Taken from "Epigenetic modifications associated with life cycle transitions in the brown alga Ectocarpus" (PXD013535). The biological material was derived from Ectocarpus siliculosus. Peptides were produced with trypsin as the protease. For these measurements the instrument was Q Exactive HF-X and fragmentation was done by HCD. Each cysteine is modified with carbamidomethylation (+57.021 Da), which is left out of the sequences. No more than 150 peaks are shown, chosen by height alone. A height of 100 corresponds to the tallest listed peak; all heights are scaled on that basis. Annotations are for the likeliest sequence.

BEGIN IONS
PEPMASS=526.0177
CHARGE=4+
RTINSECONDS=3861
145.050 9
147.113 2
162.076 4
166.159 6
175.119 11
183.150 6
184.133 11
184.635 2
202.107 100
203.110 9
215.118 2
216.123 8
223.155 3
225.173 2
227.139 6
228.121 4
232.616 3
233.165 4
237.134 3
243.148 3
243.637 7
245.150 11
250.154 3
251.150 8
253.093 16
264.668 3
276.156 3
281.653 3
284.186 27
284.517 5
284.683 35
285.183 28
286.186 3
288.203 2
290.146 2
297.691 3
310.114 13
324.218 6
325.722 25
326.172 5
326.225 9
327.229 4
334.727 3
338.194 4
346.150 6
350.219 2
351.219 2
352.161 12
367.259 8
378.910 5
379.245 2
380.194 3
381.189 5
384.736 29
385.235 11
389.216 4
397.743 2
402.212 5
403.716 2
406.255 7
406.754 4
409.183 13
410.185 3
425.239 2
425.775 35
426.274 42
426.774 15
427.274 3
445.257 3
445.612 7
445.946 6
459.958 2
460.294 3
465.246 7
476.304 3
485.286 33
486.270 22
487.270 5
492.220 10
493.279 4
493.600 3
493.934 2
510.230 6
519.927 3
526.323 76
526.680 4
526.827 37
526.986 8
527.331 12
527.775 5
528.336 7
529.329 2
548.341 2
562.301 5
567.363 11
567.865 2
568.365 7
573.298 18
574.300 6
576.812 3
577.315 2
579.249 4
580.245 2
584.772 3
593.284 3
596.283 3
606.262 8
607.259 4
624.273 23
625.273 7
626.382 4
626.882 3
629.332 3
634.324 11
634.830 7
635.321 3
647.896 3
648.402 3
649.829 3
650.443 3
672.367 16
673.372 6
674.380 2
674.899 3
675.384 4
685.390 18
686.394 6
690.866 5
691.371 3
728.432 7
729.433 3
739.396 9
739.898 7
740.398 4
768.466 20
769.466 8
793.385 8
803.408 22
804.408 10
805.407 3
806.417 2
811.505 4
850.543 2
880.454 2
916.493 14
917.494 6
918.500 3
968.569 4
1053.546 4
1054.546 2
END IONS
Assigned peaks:
| m/z | ion |
|---|---|
| 175.119 | y1 |
| 290.146 | y2 |
| 389.216 | y3 |
| 486.270 | y4 |
| 243.637 | y4++ |
| 573.298 | y5 |
| 672.367 | y6 |
| 803.408 | y7 |
| 402.212 | y7++ |
| 916.493 | y8 |
| 1053.546 | y9 |
| 576.812 | y10++ |
| 634.324 | y11++ |
| 690.866 | y12++ |
| 739.396 | y13++ |
| 253.093 | b2 |
| 310.114 | b3 |
| 409.183 | b4 |
| 510.230 | b5 |
| 624.273 | b6 |
| 593.284 | b11++ |
| 649.829 | b12++ |
| 492.220 | b5-H2O |
| 606.262 | b6-H2O |
| 352.161 | b7-H2O++ |
| 584.772 | b11-NH3++ |
| 381.189 | a4 |
| 596.283 | a6 |
| 326.172 | internal-PID |
| 350.219 | internal-VHL |
| 425.239 | internal-PIDV |
| 465.246 | internal-IDVH |
| 562.301 | internal-PIDVH |
| 675.384 | internal-PIDVHL |
| 410.185 | b4 isotope |
| 487.270 | y4 isotope |
| 574.300 | y5 isotope |
| 577.315 | y10++ isotope |
| 625.273 | b6 isotope |
| 634.830 | y11++ isotope |
| 673.372 | y6 isotope |
| 674.380 | y6 2nd isotope |
| 691.371 | y12++ isotope |
| 739.898 | y13++ isotope |
| 740.398 | y13++ 2nd isotope |
| 804.408 | y7 isotope |
| 805.407 | y7 2nd isotope |
| 806.417 | y7 3rd isotope |
| 917.494 | y8 isotope |
| 918.500 | y8 2nd isotope |
| 1054.546 | y9 isotope |
Call: DHGVTNPIDVHLMVSPVDR (0.99)
Modifications: none
Protein: Ribulose-phosphate 3-epimerase (RPE, D8LBH8)
Species: Ectocarpus siliculosus
Neutral mass: 2100.042 Da